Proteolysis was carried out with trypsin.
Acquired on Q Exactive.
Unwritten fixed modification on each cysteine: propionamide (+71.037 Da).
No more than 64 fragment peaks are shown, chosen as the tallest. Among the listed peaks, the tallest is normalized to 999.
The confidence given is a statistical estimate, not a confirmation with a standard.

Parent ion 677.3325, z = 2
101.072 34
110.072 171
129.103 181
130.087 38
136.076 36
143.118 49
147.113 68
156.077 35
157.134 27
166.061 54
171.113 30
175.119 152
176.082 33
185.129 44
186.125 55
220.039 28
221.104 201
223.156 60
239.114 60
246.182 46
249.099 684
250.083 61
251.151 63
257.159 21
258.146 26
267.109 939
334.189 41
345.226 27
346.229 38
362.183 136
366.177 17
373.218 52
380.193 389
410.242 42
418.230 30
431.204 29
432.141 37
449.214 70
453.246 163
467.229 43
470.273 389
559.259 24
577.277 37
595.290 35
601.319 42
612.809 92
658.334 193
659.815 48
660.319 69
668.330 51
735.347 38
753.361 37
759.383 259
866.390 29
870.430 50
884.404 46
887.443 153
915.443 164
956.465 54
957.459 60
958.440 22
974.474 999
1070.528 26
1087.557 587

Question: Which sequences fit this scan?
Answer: EHISQTGMPPTR
Confidence in the match: very strong, 99%

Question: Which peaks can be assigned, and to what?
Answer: 101.072 = Imm-Q; 110.072 = Imm-H; 175.119 = y1; 223.156 = HI-CO internal; 239.114 = a2; 249.099 = b2-H2O; 251.151 = HI internal; 267.109 = b2; 362.183 = b3-H2O; 373.218 = y3; 380.193 = b3; 449.214 = b4-H2O; 453.246 = y4-NH3; 467.229 = b4; 470.273 = y4; 577.277 = b5-H2O; 595.290 = b5; 601.319 = y5; 612.809 = y11^2; 658.334 = y6; 668.330 = parent-H2O^2; 735.347 = b7-H2O; 753.361 = b7; 759.383 = y7; 866.390 = b8-H2O; 884.404 = b8; 887.443 = y8; 956.465 = y9-H2O; 957.459 = y9-NH3; 974.474 = y9; 1070.528 = y10-NH3; 1087.557 = y10